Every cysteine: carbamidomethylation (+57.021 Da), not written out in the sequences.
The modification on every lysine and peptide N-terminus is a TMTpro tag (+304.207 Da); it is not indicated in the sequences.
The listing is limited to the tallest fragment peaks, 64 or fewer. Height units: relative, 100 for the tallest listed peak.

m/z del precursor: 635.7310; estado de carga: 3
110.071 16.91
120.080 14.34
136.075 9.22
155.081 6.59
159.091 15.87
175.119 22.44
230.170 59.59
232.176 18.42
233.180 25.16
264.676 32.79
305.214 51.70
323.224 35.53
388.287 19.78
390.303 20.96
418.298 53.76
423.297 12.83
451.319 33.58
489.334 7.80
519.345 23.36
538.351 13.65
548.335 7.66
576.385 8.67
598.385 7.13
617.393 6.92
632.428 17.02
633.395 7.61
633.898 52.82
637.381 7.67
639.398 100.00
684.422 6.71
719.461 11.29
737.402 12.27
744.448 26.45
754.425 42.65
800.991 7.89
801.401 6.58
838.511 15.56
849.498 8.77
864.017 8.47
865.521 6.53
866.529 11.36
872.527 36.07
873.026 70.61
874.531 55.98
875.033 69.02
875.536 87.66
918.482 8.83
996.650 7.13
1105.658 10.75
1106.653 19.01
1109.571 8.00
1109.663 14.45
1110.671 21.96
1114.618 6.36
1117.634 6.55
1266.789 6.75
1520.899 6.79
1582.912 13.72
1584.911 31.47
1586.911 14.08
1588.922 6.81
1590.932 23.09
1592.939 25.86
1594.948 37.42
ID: LTISKDTSK (confident)
Molecular formula: C66[13C]21H152N14[15N]6O25
Theoretical neutral mass: 1904.1764 Da
Precursor error: -2.7 ppm
Matched intensity: 33%
Precursor neutral mass: 1904.171 Da
Order taken from the database: none
Identified fragments:
305.214  whole tag
390.303  a1
418.298  b1
451.319  y1
519.345  b2
538.351  y2
576.385  b5 2+
632.428  b3
633.898  b6 2+
637.381  y6 2+
639.398  y3
684.422  b7 2+
719.461  b4
737.402  y4-NH3
744.448  y8 2+
754.425  y4
1266.789  b6

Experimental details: The sample was sourced from Homo sapiens. Proteins were cut into peptides with trypsin. MS instrument: Orbitrap Exploris 480 | fragmentation: HCD.